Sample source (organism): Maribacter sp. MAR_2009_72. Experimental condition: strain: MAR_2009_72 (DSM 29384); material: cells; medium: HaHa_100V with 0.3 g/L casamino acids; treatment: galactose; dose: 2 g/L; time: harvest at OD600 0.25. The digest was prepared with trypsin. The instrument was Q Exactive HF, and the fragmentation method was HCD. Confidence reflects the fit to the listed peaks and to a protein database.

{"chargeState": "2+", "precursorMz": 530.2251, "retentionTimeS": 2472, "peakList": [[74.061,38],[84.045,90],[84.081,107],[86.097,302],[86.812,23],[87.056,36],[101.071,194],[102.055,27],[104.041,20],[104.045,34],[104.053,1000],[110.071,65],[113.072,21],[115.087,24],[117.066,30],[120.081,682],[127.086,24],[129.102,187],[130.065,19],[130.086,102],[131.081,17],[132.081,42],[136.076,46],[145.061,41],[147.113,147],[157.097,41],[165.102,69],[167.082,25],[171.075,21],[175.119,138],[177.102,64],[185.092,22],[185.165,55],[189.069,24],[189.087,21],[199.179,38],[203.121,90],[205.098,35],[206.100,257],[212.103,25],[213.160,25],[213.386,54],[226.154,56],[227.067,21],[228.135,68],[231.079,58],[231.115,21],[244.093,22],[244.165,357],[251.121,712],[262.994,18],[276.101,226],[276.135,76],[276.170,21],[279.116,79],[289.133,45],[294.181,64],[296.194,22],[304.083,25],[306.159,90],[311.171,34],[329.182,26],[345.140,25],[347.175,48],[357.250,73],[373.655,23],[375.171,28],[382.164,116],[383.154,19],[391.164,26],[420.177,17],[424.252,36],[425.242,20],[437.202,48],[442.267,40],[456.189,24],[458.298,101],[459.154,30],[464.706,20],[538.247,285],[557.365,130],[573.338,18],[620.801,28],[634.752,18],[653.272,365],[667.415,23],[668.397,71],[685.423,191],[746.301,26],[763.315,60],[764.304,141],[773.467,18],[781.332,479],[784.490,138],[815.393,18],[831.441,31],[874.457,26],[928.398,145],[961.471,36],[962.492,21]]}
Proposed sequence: MFQDTMMR, probability 0.99
Mods: none | Molecular formula: C43H70N12O13S3 | Calculated mass: 1058.4347 Da | Mass error: +0.9 ppm | Bond coverage: 7 of 7 | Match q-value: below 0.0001 | Order taken from the database: none
Explained peaks:
74.061: imm T
84.045: imm Q-NH3
101.071: imm Q
104.053: imm M
120.081: imm F
175.119: y1
244.093: QD internal
251.121: a2
276.135: FQ internal
279.116: b2
289.133: y2-NH3
306.159: y2
345.140: QDT internal
382.164: y6-H2O++
391.164: FQD internal
420.177: y3-NH3
437.202: y3
456.189: y7-NH3++
464.706: y7++
538.247: y4
653.272: y5
763.315: y6-H2O
764.304: y6-NH3
781.332: y6
928.398: y7